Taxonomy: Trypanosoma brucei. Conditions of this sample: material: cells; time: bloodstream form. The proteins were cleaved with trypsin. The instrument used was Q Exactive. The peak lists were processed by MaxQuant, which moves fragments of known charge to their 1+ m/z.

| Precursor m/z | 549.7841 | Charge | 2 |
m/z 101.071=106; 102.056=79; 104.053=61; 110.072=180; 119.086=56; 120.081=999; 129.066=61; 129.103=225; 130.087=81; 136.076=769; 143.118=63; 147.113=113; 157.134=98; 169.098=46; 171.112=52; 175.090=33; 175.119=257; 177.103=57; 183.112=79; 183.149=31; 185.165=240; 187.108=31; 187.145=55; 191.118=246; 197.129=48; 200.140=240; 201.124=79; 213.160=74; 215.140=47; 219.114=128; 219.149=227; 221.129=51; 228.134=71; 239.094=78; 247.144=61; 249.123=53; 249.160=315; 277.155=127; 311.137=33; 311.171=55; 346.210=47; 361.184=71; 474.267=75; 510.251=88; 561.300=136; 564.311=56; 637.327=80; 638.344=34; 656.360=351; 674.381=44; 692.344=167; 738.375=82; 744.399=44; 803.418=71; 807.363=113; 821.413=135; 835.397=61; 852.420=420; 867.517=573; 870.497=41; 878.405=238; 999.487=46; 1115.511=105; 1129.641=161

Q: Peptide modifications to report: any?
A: No, there is none to report.

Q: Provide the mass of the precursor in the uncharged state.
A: That works out to 1097.554 Da: (m/z − 1.00728) × 2.

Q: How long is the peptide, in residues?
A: Number of residues: 9.

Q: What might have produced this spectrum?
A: VFNTYLGER (99%)

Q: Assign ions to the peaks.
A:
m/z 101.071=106 [unknown]; 102.056=79 [immonium E]; 104.053=61 [unknown]; 110.072=180 [unknown]; 119.086=56 [unknown]; 120.081=999 [immonium F]; 129.066=61 [unknown]; 129.103=225 [unknown]; 130.087=81 [unknown]; 136.076=769 [immonium Y]; 143.118=63 [unknown]; 147.113=113 [unknown]; 157.134=98 [unknown]; 169.098=46 [unknown]; 171.112=52 [unknown]; 175.090=33 [unknown]; 175.119=257 [y1]; 177.103=57 [unknown]; 183.112=79 [unknown]; 183.149=31 [unknown]; 185.165=240 [unknown]; 187.108=31 [unknown]; 187.145=55 [unknown]; 191.118=246 [unknown]; 197.129=48 [unknown]; 200.140=240 [unknown]; 201.124=79 [unknown]; 213.160=74 [unknown]; 215.140=47 [unknown]; 219.114=128 [unknown]; 219.149=227 [a2]; 221.129=51 [unknown]; 228.134=71 [unknown]; 239.094=78 [unknown]; 247.144=61 [b2]; 249.123=53 [unknown]; 249.160=315 [unknown]; 277.155=127 [unknown]; 311.137=33 [unknown]; 311.171=55 [unknown]; 346.210=47 [unknown]; 361.184=71 [b3]; 474.267=75 [y4]; 510.251=88 [unknown]; 561.300=136 [unknown]; 564.311=56 [unknown]; 637.327=80 [y5]; 638.344=34 [unknown]; 656.360=351 [unknown]; 674.381=44 [unknown]; 692.344=167 [unknown]; 738.375=82 [b6]; 744.399=44 [unknown]; 803.418=71 [unknown]; 807.363=113 [unknown]; 821.413=135 [unknown]; 835.397=61 [y7-NH3]; 852.420=420 [y7]; 867.517=573 [unknown]; 870.497=41 [unknown]; 878.405=238 [unknown]; 999.487=46 [y8]; 1115.511=105 [unknown]; 1129.641=161 [unknown]

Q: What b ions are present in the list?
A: b2, b3 and b6.

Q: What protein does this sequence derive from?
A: Uncharacterized protein (Tb08.4A8.570, Q57UW5), residues 596 to 604.

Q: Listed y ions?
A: y1, y4, y5, y7 and y8.

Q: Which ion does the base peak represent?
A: m/z 120.081 is due to immonium F, that is, the immonium ion of phenylalanine.